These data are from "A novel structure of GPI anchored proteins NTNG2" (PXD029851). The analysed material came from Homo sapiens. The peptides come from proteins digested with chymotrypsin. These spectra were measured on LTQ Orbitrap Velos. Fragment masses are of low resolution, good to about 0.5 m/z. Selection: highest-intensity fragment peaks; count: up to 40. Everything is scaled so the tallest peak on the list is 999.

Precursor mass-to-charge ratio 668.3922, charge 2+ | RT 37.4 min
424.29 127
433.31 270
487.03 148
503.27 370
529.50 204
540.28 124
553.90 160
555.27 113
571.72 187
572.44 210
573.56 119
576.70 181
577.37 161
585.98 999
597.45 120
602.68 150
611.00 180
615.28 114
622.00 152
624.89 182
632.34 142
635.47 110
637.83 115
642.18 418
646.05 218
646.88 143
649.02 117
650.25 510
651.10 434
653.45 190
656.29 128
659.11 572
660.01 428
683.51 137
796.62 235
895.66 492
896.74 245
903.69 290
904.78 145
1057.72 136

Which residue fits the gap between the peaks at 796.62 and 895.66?
For a gap of 99.04, the match is valine (V), with residue mass 99.07.

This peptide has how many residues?
13 residues long.

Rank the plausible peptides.
IGNGVVIHLPGLF
Confidence: 0.99

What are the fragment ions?
424.29 [b5-NH3]; 433.31 [y4]; 540.28 [b6]; 585.98 [b12^2]; 635.47 [b7-H2O]; 653.45 [b7]; 659.11 [parent-H2O^2]; 683.51 [y6]; 796.62 [y7]; 895.66 [y8]; 896.74 [y8+i]; 903.69 [b9]; 904.78 [b9+i]; 1057.72 [b11]

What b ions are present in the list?
b6, b7, b9, b11 and b12.

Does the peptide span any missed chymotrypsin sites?
1, located after L12.